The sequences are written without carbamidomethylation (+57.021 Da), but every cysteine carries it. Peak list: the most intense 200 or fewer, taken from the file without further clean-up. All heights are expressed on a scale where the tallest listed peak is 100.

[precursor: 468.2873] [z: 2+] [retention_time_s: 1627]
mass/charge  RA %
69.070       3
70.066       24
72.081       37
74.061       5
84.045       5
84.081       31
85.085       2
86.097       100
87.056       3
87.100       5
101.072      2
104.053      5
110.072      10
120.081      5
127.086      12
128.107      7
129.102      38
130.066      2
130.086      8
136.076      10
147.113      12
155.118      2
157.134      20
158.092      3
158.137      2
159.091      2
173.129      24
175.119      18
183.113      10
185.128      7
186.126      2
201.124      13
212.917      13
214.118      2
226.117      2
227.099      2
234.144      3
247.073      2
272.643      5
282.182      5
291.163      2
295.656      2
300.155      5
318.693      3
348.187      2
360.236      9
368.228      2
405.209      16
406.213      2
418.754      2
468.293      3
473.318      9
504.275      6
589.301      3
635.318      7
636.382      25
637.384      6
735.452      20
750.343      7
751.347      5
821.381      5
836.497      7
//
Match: VTVYLGKR - very high
Error: +0.0 ppm; Backbone bonds with an ion: 6 of 7; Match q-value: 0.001; Source protein: Arrestin C-terminal-like domain-containing protein (DPMN_134151, A0A9D4FWQ1); Location: 20-27; Observed mass: 934.560 Da; Order not shown by the fragments: G6-K7
Peak identities:
86.097	imm(L/I)
72.081	imm(V)
84.081	imm(K-NH3)
636.382	y5+
173.129	a2+
735.452	y6+
175.119	y1+
201.124	b2+
183.113	b2-H2O+
136.076	imm(Y)
360.236	y3+
473.318	y4+
836.497	y7+
637.384	y5+ 13C
87.100	imm(L/I) 13C
282.182	b3-H2O+
74.061	imm(T)
318.693	y5++
158.092	y1-NH3+
418.754	y7++
368.228	y6++
85.085	imm(K-NH3) 13C

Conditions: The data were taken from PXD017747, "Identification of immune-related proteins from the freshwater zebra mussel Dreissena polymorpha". Source organism: Dreissena polymorpha. Proteins were cut into peptides with trypsin. These spectra were measured on Q Exactive HF.